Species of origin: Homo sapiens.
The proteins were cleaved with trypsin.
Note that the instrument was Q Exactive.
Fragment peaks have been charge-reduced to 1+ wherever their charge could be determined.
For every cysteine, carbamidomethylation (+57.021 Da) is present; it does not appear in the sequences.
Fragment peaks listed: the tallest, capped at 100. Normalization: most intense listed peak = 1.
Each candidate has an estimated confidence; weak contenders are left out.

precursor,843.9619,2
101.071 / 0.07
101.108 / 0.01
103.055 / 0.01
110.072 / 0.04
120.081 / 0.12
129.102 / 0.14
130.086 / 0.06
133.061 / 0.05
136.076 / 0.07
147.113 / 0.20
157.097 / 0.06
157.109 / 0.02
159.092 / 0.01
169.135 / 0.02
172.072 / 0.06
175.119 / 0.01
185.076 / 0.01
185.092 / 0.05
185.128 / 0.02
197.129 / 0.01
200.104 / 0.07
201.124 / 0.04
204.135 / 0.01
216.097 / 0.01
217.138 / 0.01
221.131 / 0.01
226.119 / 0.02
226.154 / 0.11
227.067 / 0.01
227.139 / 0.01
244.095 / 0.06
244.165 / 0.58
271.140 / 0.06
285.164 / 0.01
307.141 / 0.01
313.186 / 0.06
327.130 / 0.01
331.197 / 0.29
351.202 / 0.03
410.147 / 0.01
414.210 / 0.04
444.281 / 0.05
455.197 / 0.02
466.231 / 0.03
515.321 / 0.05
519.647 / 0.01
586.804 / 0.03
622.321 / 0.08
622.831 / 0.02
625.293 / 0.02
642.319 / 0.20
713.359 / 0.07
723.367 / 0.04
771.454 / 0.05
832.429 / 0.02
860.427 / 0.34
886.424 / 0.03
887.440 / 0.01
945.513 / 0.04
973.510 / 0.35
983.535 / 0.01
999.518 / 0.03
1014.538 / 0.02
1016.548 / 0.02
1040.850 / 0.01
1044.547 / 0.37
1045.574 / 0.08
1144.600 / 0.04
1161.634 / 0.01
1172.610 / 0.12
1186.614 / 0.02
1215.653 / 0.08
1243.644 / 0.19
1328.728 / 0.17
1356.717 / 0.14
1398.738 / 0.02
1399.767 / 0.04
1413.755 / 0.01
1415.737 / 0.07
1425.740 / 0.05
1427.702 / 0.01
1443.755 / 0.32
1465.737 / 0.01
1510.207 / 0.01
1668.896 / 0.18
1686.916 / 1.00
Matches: {"RQELDAFLAQALSPK": "99%"}
Modified residues: none
Monoisotopic mass: 1685.9101 Da
Precursor mass error: -0.5 ppm
Cleavages seen: 12 of 14
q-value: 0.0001
Protein match: Constitutive coactivator of PPAR-gamma-like protein 1 (FAM120A, Q9NZB2)
Taxon: Homo sapiens
Precursor neutral mass: 1685.909 Da
Marked peaks:
147.113 → y1 +K
244.165 → y2 +P
331.197 → y3 +S
444.281 → y4 +L
515.321 → y5 +A
285.164 → b2 +RQ
414.210 → b3 +E
642.319 → b5 +LD
713.359 → b6 +A
860.427 → b7 +F
973.510 → b8 +L
1044.547 → b9 +A
1172.610 → b10 +Q
586.804 → b10 2+
1243.644 → b11 +A
622.321 → b11 2+
1356.717 → b12 +L
1443.755 → b13 +S
129.102 → y1-H2O
130.086 → y1-NH3
226.154 → y2-H2O
227.139 → y2-NH3
313.186 → y3-H2O
625.293 → b5-NH3
1425.740 → b13-H2O
832.429 → a7
945.513 → a8
1016.548 → a9
1215.653 → a11
1328.728 → a12
1686.916 → precursor
157.097 → internal-SP-CO
185.092 → internal-SP
185.128 → internal-LA
200.104 → internal-AQ
201.124 → internal-LS
271.140 → internal-AQA
101.071 → imm(Q)
101.108 → imm(K)
120.081 → imm(F)